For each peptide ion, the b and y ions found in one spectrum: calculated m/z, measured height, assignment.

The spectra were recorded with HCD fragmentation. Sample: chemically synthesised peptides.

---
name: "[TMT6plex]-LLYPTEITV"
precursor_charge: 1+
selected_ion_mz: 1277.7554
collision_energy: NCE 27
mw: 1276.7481
masses: [343.254, 456.338, 619.402, 659.361, 716.454, 817.502, 822.424, 935.508, 946.545, 1059.629, 1160.676]
heights: [130, 340, 1000, 140, 20, 70, 90, 20, 300, 340, 140]
label: ["b1", "b2", "b3", "y6", "b4", "b5", "y7", "y8", "b6", "b7", "b8"]

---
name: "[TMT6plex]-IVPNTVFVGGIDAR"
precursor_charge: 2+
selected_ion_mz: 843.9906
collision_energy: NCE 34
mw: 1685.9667
masses: [175.119, 246.156, 343.254, 442.323, 531.289, 588.310, 623.333, 653.418, 672.867, 687.378, 754.466, 834.447, 853.534, 933.515, 1000.603, 1034.563, 1099.671, 1148.606, 1156.693, 1213.714, 1245.659, 1344.727, 1441.825]
heights: [90, 960, 810, 1000, 30, 60, 20, 40, 50, 50, 70, 70, 70, 50, 70, 30, 60, 40, 30, 20, 870, 250, 180]
label: ["y1", "y2", "b1", "b2", "y5", "y6", "y12++", "b4", "y13++", "y7", "b5", "y8", "b6", "y9", "b7", "y10", "b8", "y11", "b9", "b10", "y12", "y13", "b12"]

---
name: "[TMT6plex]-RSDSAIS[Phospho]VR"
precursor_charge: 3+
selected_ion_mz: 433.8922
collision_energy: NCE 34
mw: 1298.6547
masses: [175.119, 193.639, 237.155, 274.187, 294.669, 338.185, 373.703, 386.271, 430.245, 746.399]
heights: [250, 30, 40, 130, 1000, 70, 110, 20, 90, 20]
label: ["y1", "b1++", "b2++", "y2", "b3++", "b4++", "b5++", "b1", "b6++", "b5"]

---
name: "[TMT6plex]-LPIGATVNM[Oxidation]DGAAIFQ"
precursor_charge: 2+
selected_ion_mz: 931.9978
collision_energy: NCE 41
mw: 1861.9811
masses: [147.076, 294.145, 343.254, 440.307, 553.391, 610.413, 681.450, 782.497, 881.566, 995.609]
heights: [640, 500, 1000, 110, 440, 320, 630, 810, 510, 270]
label: ["y1", "y2", "b1", "b2", "b3", "b4", "b5", "b6", "b7", "b8"]